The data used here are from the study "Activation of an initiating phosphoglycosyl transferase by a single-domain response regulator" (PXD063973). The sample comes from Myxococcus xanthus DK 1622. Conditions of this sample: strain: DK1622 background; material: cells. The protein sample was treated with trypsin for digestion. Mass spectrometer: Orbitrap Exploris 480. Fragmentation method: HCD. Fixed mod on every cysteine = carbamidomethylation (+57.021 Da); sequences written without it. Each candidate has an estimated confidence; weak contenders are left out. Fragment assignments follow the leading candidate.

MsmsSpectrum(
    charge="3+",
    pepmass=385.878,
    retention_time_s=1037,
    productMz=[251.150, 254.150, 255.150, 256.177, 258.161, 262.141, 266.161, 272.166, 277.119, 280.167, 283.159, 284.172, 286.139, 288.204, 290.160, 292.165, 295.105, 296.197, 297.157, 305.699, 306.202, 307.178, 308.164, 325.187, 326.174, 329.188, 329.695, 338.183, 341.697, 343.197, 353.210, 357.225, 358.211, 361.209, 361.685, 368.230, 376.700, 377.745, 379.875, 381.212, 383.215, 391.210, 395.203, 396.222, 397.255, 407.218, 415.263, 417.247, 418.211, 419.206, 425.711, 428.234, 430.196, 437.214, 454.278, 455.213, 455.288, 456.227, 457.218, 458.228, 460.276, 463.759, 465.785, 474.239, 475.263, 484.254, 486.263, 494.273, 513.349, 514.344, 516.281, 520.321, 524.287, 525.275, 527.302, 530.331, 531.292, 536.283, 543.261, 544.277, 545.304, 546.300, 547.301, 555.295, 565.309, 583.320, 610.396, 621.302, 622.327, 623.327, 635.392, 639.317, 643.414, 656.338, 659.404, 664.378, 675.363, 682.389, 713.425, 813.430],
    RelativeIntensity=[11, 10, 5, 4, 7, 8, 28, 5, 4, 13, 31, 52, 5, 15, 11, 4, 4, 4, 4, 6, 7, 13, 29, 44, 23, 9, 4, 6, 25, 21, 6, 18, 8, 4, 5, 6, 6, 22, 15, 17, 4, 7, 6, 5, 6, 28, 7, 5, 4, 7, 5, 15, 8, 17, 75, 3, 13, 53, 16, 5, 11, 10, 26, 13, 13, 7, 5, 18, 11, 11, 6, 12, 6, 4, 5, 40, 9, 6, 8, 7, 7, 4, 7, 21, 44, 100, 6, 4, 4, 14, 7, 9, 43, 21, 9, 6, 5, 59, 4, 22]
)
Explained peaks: 284.17 y2, 397.26 y3, 454.28 y4, 583.32 y5, 292.17 y5++, 682.39 y6, 341.70 y6++, 813.43 y7, 407.22 y7++, 463.76 y8++, 343.20 b3, 474.24 b4, 266.16 y2-H2O, 565.31 y5-H2O, 283.16 y5-H2O++, 664.38 y6-H2O, 325.19 b3-H2O, 326.17 b3-NH3, 456.23 b4-H2O, 555.30 b5-H2O, 379.88 precursor-H2O+++, 251.15 int IH, 286.14 int VEG, 437.21 int EGIH
Ranking:
1. QTLMVEGIHK (0.99)
Mods: none | Calculated mass: 1154.6118 Da | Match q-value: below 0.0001 | Organism: Myxococcus xanthus | Precursor neutral mass: 1154.612 Da